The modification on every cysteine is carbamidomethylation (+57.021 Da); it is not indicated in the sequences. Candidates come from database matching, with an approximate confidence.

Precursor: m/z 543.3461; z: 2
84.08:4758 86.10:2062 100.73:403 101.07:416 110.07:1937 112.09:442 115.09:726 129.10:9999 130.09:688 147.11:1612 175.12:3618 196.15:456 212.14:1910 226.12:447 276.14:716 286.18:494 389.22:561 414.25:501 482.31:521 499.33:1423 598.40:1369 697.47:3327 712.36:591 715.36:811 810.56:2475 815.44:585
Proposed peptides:
1. M[+15.9949]KIVVPVKR: 99%
Chemical formula: C49H92N14O11S
Calculated monoisotopic mass: 1084.6791 Da
Mass error: -1.3 ppm
Cleavages seen: 5 of 8
Source protein: Electron transfer flavoprotein subunit beta (SAMN04488557_3624, A0A1I7NU64)
Measured neutral mass: 1084.678 Da
Order not shown by the fragments: M1-K2, P6-K8
Marked peaks: Imm-K-NH3 = 84.08, Imm-L/I = 86.10, Imm-R-NH3 = 112.09, y1 = 175.12, b2-CH4SO = 212.14, b2 = 276.14, y2-NH3 = 286.18, b3 = 389.22, y4-NH3 = 482.31, y4 = 499.33, y5 = 598.40, y6 = 697.47, y7 = 810.56

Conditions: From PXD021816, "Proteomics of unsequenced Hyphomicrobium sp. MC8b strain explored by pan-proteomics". The sample was obtained from Hyphomicrobium sp. MC8b. Experimental condition: strain: MC8b; material: cells; medium: mineral minimal medium; time: exponential phase; genome: PRJEB40967. Protease: trypsin. Mass spectrometer used: Q Exactive HF.